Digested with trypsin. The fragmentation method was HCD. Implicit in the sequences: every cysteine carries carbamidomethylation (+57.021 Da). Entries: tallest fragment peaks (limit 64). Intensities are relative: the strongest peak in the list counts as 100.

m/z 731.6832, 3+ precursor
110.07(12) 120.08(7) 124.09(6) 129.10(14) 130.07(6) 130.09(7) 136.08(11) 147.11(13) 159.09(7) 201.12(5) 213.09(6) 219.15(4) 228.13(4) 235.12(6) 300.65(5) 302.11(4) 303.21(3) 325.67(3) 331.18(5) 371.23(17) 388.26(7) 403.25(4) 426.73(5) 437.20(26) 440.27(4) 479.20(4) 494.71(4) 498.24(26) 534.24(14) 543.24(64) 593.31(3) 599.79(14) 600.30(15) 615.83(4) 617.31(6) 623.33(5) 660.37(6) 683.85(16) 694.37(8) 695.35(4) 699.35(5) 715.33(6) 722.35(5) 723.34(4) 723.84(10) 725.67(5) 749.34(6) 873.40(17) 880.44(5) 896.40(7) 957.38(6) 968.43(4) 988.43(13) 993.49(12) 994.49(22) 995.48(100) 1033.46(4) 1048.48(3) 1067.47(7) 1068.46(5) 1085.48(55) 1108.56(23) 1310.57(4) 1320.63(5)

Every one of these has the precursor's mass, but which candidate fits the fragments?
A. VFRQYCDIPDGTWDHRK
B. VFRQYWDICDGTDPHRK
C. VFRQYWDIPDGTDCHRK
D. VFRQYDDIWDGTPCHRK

Answer: C
Per candidate, the matched b and y ions number 5 for A, 12 for B, 18 for C and 7 for D.

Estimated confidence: high
Assignments: 995.48 = b7, 543.24 = y9++, 1085.48 = y9, 498.24 = b7++, 437.20 = y7++, 1108.56 = b8, 873.40 = y7, 534.24 = y9-H2O++, 599.79 = y10++, 129.10 = y1-H2O, 147.11 = y1, 988.43 = y8, 110.07 = immonium H, 136.08 = immonium Y, 694.37 = b5, 120.08 = immonium F, 130.09 = y1-NH3, 1067.47 = y9-H2O, 159.09 = immonium W, 715.33 = y5, 213.09 = int PD, 725.67 = parent-H2O+++, 300.65 = y4++, 1068.46 = y9-NH3, 1320.63 = b10, 302.11 = int WD, 219.15 = a2, 494.71 = y8++, 403.25 = b3, 440.27 = y3, 303.21 = y2